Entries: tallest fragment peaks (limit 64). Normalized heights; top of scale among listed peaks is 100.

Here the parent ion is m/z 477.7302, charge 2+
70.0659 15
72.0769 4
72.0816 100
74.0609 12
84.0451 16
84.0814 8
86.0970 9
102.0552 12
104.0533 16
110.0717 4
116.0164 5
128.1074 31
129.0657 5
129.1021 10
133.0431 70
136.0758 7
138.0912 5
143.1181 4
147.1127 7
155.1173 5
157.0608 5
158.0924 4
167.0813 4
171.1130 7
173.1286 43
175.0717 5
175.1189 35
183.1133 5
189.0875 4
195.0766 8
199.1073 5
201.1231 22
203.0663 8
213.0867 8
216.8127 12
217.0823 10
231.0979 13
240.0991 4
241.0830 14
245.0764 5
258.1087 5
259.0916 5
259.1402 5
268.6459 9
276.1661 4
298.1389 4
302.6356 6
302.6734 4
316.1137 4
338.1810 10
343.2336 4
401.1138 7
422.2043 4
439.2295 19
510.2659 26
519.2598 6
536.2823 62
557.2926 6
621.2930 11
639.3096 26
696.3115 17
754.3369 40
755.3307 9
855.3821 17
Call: VTDEAYTR
Match probability: 0.99
Other candidates: none in contention
Monoisotopic mass: 953.4454 Da; Mass error: +0.4 ppm; Share of listed intensity explained: 50%; Taxon: Echinococcus multilocularis; Order not fixed by the main ion series: none
Assignments:
70.0659 15 unknown
72.0769 4 unknown
72.0816 100 immonium V
74.0609 12 immonium T
84.0451 16 immonium E-H2O
84.0814 8 unknown
86.0970 9 unknown
102.0552 12 immonium E
104.0533 16 unknown
110.0717 4 unknown
116.0164 5 unknown
128.1074 31 unknown
129.0657 5 unknown
129.1021 10 unknown
133.0431 70 unknown
136.0758 7 immonium Y
138.0912 5 unknown
143.1181 4 unknown
147.1127 7 unknown
155.1173 5 unknown
157.0608 5 unknown
158.0924 4 y1-NH3
167.0813 4 unknown
171.1130 7 unknown
173.1286 43 a2
175.0717 5 unknown
175.1189 35 y1
183.1133 5 b2-H2O
189.0875 4 internal TD-CO
195.0766 8 unknown
199.1073 5 unknown
201.1231 22 b2
203.0663 8 unknown
213.0867 8 unknown
216.8127 12 unknown
217.0823 10 internal TD
231.0979 13 unknown
240.0991 4 unknown
241.0830 14 unknown
245.0764 5 internal DE
258.1087 5 unknown
259.0916 5 unknown
259.1402 5 y2-NH3
268.6459 9 unknown
276.1661 4 y2
298.1389 4 b3-H2O
302.6356 6 unknown
302.6734 4 unknown
316.1137 4 internal DEA
338.1810 10 unknown
343.2336 4 unknown
401.1138 7 unknown
422.2043 4 y3-NH3
439.2295 19 y3
510.2659 26 y4
519.2598 6 unknown
536.2823 62 unknown
557.2926 6 unknown
621.2930 11 y5-H2O
639.3096 26 y5
696.3115 17 unknown
754.3369 40 y6
755.3307 9 unknown
855.3821 17 y7

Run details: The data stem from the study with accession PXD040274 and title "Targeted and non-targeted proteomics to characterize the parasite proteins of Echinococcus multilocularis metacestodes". The sample originates from Echinococcus multilocularis. Sample details: material: metacestode vesicle tissue; method: nanoLC C18, Q Exactive, data-dependent label-free. Peptides were generated by digestion with trypsin. Peptide fragmentation: HCD.